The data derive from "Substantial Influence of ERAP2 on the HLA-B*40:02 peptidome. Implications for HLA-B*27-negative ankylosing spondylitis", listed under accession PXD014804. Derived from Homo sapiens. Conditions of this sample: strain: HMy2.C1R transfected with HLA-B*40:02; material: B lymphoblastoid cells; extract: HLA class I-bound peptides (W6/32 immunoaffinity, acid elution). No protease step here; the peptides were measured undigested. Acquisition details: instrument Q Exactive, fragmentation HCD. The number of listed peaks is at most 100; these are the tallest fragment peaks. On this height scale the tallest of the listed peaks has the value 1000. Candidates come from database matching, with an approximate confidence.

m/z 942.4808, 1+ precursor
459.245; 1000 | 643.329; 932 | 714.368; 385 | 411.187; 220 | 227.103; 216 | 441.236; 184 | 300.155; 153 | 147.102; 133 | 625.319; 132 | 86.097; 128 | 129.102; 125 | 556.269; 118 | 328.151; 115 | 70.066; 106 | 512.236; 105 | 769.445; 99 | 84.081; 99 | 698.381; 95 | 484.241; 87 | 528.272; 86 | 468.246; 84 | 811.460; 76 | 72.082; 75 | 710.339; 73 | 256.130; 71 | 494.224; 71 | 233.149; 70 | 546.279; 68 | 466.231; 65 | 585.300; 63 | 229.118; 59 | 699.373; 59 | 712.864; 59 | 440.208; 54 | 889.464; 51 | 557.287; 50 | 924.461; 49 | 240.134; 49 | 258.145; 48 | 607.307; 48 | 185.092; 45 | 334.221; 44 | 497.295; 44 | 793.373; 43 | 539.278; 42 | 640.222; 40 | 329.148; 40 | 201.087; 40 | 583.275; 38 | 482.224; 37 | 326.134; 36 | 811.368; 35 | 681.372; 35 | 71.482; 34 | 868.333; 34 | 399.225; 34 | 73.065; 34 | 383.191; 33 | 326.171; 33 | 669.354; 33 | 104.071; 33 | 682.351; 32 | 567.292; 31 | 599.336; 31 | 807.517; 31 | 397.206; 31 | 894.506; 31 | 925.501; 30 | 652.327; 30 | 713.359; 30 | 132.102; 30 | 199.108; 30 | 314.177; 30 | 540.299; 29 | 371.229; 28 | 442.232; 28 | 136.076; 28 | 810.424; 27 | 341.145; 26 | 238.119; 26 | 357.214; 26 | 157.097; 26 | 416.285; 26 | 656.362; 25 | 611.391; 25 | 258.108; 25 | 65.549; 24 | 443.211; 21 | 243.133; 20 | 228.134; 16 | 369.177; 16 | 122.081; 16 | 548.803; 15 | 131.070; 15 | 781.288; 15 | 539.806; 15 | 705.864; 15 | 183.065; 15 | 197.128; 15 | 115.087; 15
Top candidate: VEAPSPETI, 99%
Mods: none
Theoretical neutral mass: 941.4706 Da
Precursor mass error: +3.1 ppm
Cleavages seen: 6 of 8
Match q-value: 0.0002
Taxon: Homo sapiens
Identified fragments: 70.066: P immonium | 72.082: V immonium | 86.097: L/I immonium | 132.102: y1+ | 157.097: int(PS-CO) | 185.092: int(PS) | 199.108: int(PE-CO) | 201.087: int(EA) | 227.103: int(PE) | 229.118: b2+ | 233.149: y2+ | 238.119: int(APS-H2O) | 256.130: int(APS) | 300.155: b3+ | 328.151: int(PET) | 397.206: b4+ | 411.187: int(PSPE) | 441.236: y4-H2O+ | 459.245: y4+ | 466.231: b5-H2O+ | 484.241: b5+ | 512.236: int(PSPET) | 528.272: y5-H2O+ | 546.279: y5+ | 625.319: y6-H2O+ | 643.329: y6+ | 710.339: b7+ | 714.368: y7+ | 793.373: b8-H2O+ | 924.461: parent-H2O+